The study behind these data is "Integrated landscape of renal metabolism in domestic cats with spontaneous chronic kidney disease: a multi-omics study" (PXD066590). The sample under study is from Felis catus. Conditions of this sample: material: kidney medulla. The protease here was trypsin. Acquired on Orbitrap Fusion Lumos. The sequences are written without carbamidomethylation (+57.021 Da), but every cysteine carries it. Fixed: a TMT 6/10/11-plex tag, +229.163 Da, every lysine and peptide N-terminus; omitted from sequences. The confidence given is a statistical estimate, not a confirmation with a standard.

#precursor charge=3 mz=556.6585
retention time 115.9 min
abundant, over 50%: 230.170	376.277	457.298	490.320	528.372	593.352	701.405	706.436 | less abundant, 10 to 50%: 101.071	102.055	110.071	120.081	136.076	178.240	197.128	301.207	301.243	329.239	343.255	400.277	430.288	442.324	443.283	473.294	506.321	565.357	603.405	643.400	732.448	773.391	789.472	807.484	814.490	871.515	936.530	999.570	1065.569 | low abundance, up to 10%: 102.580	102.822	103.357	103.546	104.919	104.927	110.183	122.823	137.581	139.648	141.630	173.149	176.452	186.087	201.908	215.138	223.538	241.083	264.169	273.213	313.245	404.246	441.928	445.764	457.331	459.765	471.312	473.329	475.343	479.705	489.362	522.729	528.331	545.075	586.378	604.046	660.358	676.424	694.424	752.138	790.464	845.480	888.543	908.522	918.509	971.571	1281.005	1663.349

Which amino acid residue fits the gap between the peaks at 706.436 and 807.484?
The match is threonine (T): gap 101.048, residue mass 101.048.

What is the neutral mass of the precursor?
(m/z − 1.00728) × 3 = 1666.954 Da.

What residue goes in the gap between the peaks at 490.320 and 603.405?
The separation is 113.085, consistent with leucine or isoleucine (L/I) at residue mass 113.084.

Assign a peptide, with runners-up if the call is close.
VTYLTEELNK (confidence 99%)

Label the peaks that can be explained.
490.320 [y2] | 376.277 [y1] | 593.352 [b3] | 230.170 [intact tag] | 706.436 [b4] | 603.405 [y3] | 789.472 [b5-H2O] | 732.448 [y4] | 102.055 [immonium E] | 807.484 [b5] | 430.288 [b2] | 1065.569 [b7] | 329.239 [b1] | 936.530 [b6] | 565.357 [a3] | 301.243 [a1] | 136.076 [immonium Y] | 473.294 [y2-NH3] | 586.378 [y3-NH3] | 918.509 [b6-H2O]

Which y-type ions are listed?
y1, y2, y3 and y4.

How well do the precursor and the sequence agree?
The theoretical value, m/z 556.6589, yields a relative error of -0.6 ppm.

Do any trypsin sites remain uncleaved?
No.